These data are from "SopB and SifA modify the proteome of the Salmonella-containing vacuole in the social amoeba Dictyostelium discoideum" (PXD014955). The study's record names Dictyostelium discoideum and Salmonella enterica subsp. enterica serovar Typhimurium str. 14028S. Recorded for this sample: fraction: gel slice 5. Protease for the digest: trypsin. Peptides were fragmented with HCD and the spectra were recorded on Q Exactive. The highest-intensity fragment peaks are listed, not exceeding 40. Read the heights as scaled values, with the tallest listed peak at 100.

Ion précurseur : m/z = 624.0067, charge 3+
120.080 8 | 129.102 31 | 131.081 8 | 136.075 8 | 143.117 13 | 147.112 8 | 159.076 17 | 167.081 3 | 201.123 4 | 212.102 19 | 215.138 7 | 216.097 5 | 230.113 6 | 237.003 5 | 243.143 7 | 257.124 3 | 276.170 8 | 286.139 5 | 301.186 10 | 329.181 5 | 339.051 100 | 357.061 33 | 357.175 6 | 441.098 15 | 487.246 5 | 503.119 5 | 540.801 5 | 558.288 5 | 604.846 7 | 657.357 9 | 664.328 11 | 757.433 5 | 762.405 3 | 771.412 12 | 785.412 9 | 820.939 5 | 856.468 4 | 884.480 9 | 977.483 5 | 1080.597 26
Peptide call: ASAVE(+57.02)FKPVVQVQEGPK
Estimated probability: 65%
Other candidates: ASAVEFK(+57.02)PVVQVQEGPK 5%
Precursor neutral mass: 1868.998 Da
Peaks accounted for under the best match: y1 147.112 | y3 301.186 | y5 558.288 | y6 657.357 | y7 785.412 | y8 884.480 | y10 1080.597 | y10++ 540.801 | y11++ 604.846 | y13++ 771.412 | y14++ 820.939 | y15++ 856.468 | b2 159.076 | b3 230.113 | b4 329.181 | y1-H2O 129.102 | y13-H2O++ 762.405 | b3-H2O 212.102 | a2 131.081 | internal-AVE(+57.02) 357.175 | F immonium 120.080